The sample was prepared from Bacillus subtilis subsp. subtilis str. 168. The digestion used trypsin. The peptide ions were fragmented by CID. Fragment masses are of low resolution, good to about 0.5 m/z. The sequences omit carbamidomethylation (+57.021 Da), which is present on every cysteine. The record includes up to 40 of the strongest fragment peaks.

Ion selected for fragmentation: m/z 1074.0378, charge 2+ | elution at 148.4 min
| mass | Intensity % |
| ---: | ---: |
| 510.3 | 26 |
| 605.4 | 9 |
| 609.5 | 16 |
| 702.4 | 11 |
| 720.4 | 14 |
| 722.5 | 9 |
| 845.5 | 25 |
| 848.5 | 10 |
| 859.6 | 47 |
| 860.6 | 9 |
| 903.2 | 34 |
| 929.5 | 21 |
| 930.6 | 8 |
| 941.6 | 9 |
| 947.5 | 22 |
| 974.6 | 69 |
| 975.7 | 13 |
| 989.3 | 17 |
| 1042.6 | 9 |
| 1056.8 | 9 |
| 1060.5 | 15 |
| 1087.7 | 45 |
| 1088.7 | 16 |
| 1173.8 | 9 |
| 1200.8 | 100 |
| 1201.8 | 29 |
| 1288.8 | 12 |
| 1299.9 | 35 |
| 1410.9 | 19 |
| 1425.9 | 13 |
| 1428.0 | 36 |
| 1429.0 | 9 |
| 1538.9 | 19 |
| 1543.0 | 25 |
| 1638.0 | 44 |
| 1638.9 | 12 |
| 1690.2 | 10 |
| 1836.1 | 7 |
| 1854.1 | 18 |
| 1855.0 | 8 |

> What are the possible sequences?
LGGDDFDQVIIDHLVSEFK (99%)

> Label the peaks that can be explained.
[(510.3, "y4"), (609.5, "y5"), (722.5, "y6"), (859.6, "y7"), (974.6, "y8"), (1087.7, "y9"), (1200.8, "y10"), (1299.9, "y11"), (1428.0, "y12"), (1543.0, "y13"), (1690.2, "y14"), (845.5, "y14 2+"), (903.2, "y15 2+"), (989.3, "y17 2+"), (605.4, "b6"), (720.4, "b7"), (848.5, "b8"), (947.5, "b9"), (1173.8, "b11"), (1288.8, "b12"), (1425.9, "b13"), (1538.9, "b14"), (1638.0, "b15"), (1854.1, "b17"), (1410.9, "y12-NH3"), (702.4, "b7-H2O"), (929.5, "b9-H2O"), (1042.6, "b10-H2O"), (1836.1, "b17-H2O"), (860.6, "y7 13C"), (975.7, "y8 13C"), (1088.7, "y9 13C"), (1201.8, "y10 13C"), (1429.0, "y12 13C"), (1638.9, "b15 13C"), (1855.0, "b17 13C")]

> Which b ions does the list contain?
b6, b7, b8, b9, b11, b12, b13, b14, b15 and b17.

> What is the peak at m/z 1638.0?
The peak at m/z 1638.0 belongs to b15, i.e. the first 15 residues (LGGDDFDQVIIDHLV), charge 1+.

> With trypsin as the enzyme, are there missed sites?
Zero.